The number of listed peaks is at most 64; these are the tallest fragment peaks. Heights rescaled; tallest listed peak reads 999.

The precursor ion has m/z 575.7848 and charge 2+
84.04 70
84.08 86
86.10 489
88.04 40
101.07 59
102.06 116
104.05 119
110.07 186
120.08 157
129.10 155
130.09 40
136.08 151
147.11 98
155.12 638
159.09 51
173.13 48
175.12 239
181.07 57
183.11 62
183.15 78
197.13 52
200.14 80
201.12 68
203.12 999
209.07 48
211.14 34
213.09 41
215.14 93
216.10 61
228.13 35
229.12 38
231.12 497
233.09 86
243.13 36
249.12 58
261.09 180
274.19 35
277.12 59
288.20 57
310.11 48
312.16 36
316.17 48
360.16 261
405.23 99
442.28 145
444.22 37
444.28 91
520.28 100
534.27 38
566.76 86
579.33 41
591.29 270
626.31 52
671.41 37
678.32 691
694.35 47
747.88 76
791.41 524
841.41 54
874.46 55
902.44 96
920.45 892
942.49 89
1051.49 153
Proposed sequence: VMELSGEMVR, probability 0.99
Mods: none | Monoisotopic mass: 1149.5522 Da | Precursor mass error: +2.5 ppm | From protein: NADH dehydrogenase [ubiquinone] iron-sulfur protein 2, mitochondrial (NDUFS2, O75306) | Location: 98-107 | Protein's organism: Homo sapiens | Residues the ladder does not order: none
Matched peaks: 175.12 (y1); 274.19 (y2); 405.23 (y3); 534.27 (y4); 591.29 (y5); 678.32 (y6); 791.41 (y7); 920.45 (y8); 1051.49 (y9); 231.12 (b2); 360.16 (b3); 902.44 (y8-H2O); 203.12 (a2); 173.13 (internal LS-CO); 183.11 (internal LS-H2O); 201.12 (internal LS); 215.14 (internal EL-CO); 233.09 (internal ME-CO); 243.13 (internal EL); 261.09 (internal ME); 84.04 (imm(E-H2O)); 86.10 (imm(L/I)); 102.06 (imm(E)); 104.05 (imm(M))

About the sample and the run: Organism(s): Homo sapiens. The sample: run type: fraction series; strain: Hep3B; material: cells; health: hepatocellular carcinoma; method: Q Exactive, data-dependent LC-MS/MS; fraction: fraction 3. Note that fragmentation was by HCD.